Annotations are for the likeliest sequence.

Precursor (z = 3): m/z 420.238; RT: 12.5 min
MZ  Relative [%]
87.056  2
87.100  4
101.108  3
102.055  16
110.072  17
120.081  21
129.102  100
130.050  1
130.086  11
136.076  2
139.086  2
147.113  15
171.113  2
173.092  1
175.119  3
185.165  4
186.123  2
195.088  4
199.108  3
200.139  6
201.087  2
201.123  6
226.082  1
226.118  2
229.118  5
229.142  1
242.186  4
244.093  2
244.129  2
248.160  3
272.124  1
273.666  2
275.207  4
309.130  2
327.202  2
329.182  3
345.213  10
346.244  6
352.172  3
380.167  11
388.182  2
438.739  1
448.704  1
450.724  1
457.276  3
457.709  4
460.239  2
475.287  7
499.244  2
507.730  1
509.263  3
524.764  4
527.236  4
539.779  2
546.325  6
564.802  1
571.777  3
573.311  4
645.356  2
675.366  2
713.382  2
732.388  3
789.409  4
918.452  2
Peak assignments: y1 (147.113), y2 (275.207), y3 (346.244), y4 (475.287), y5 (546.325), y5 2+ (273.666), y6 (675.366), y7 (789.409), y8 (918.452), y9 2+ (509.263), y10 2+ (573.311), b2 (242.186), b6 (713.382), y1-H2O (129.102), y1-NH3 (130.086), y4-H2O (457.276), y4-H2O 2+ (229.142), y6-H2O 2+ (329.182), y8-H2O 2+ (450.724), y10-NH3 2+ (564.802), internal AEA (272.124), N immonium (87.056), K immonium (101.108), E immonium (102.055)
Putative peptide: LKVENEAEAKK - almost certain, 99%
PTMs: none
Chemical formula: C54H95N15O19
Calculated monoisotopic mass: 1257.6929 Da
Cleavages seen: 10 of 10
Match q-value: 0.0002
Protein match: Homoserine dehydrogenase (Cthe_1376, A3DF79)
Position in protein: 346-356
Neutral mass: 1257.692 Da

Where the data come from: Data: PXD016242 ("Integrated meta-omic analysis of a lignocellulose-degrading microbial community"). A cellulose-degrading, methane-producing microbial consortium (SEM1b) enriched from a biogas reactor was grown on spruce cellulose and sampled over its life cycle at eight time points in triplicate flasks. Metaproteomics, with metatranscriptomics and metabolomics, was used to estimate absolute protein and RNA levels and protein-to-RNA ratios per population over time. Sample conditions: organism: SEM1b microbial consortium (Ruminiclostridium thermocellum, Coprothermobacter proteolyticus, Methanothermobacter thermautotrophicus and others); material: cells from culture; medium: spruce cellulose medium; time: 23 h. Enzyme used for proteolysis: trypsin. The peptide ions were fragmented by HCD; the mass spectrometer was Q Exactive.